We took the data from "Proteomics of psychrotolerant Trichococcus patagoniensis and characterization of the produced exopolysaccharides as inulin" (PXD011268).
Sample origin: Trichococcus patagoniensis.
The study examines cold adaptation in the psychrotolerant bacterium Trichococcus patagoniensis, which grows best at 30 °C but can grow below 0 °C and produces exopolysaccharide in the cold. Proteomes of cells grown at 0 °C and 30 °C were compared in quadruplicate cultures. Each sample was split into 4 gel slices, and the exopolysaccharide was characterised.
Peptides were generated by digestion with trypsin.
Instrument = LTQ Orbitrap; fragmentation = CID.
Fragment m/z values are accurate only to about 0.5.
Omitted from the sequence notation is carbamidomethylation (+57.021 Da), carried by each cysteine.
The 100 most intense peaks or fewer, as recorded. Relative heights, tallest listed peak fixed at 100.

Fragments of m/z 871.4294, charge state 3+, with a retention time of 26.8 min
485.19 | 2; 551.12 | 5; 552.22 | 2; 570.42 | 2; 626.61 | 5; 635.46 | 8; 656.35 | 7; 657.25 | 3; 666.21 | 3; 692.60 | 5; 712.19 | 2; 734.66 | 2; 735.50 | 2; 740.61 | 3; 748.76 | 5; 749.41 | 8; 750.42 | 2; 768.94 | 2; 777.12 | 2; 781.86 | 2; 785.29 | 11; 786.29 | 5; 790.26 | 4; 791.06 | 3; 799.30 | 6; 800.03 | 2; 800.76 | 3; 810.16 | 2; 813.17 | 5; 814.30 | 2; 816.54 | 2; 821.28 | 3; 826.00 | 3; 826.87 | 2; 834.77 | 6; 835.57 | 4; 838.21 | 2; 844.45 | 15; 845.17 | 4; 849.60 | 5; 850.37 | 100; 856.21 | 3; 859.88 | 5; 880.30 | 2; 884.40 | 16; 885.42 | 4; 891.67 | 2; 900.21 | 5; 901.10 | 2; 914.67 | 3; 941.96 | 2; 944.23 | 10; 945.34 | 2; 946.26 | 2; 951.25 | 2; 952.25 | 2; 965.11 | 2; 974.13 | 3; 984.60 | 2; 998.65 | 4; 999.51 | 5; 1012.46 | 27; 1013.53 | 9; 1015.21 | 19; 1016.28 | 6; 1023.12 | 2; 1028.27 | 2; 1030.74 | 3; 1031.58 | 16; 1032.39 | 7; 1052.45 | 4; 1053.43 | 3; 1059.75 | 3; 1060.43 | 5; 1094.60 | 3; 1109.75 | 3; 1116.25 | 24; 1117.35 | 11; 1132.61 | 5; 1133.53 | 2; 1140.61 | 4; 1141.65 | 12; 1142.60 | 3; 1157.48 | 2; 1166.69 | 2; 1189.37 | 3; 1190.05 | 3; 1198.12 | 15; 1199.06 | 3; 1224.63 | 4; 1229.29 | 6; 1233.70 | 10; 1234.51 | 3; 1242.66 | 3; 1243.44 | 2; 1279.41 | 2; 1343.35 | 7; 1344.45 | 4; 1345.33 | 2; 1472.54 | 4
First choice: ALGREEEVQKENLTAMM(ox)DGYIAK (prob. 90%); else ALGREEEVQKENLTAM(ox)MDGYIAK (prob. 5%)
Too few site-determining ions to place the modification firmly.
PTMs: oxidation on M17; Formula: C110H182N30O39S2; Monoisotopic mass: 2611.2622 Da; Precursor error: +1.6 ppm; Matched intensity: 44%; Bond coverage: 15 of 22; Source protein: Formate acetyltransferase (C8U37_10827, A0A2T5IKY9); Neutral mass: 2611.266 Da; Residues whose order the peaks leave open: A1-E7, G19-Y20
Fragment annotation for the leading candidate:
ion	m/z
y5	551.12
y5 iso1	552.22
b11++	635.46
y6	666.21
b13++	748.76
b7	785.29
b7 iso1	786.29
y14++	800.76
y7	813.17
y7 iso1	814.30
b15++	834.77
b8	884.40
b8 iso1	885.42
y8	944.23
y8 iso1	945.34
b9	1012.46
b9 iso1	1013.53
y9	1015.21
y9 iso1	1016.28
b18++	1031.58
y10	1116.25
y10 iso1	1117.35
b20++	1141.65
b21++	1198.12
y11	1229.29
b22++	1233.70
y12	1343.35
y12 iso1	1344.45
y13	1472.54